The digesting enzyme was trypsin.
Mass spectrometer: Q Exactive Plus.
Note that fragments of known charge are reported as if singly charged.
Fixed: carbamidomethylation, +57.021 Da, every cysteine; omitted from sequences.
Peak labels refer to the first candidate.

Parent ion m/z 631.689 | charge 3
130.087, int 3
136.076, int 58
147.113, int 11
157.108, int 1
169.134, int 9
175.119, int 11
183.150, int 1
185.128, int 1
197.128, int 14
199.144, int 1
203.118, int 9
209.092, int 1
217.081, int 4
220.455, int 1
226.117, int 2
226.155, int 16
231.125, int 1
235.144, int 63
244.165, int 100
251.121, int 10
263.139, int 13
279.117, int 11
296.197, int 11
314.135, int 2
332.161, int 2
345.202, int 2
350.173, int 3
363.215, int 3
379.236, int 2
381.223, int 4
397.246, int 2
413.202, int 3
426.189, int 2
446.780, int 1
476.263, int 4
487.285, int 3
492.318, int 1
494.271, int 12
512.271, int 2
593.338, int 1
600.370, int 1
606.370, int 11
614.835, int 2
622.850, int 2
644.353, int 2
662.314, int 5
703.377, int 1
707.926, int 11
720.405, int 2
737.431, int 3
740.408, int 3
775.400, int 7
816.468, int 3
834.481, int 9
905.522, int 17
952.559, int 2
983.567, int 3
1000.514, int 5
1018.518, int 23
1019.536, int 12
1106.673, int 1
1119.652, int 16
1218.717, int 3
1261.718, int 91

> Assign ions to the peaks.
y1-NH3 = 130.087, immonium Y = 136.076, y1 = 147.113, internal-PV-CO = 169.134, internal-IA = 185.128, internal-PV = 197.128, internal-VV = 199.144, internal-SE = 217.081, y2-H2O = 226.155, a2 = 235.144, y2 = 244.165, b2 = 263.139, internal-PVV = 296.197, internal-SEP = 314.135, b3-H2O = 332.161, b3 = 350.173, y3-H2O = 363.215, y3 = 381.223, internal-PVVT = 397.246, internal-VSEP = 413.202, y5 = 606.370, y13 2+ = 707.926, y7-H2O = 816.468, y7 = 834.481, y8 = 905.522, y10 = 1119.652, y11 = 1218.717

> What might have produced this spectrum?
YVSEPVVTIAVEPKHPK [99%]

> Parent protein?
Elongation factor 2 (fusA, A0A060HQK7), residues 419 to 435.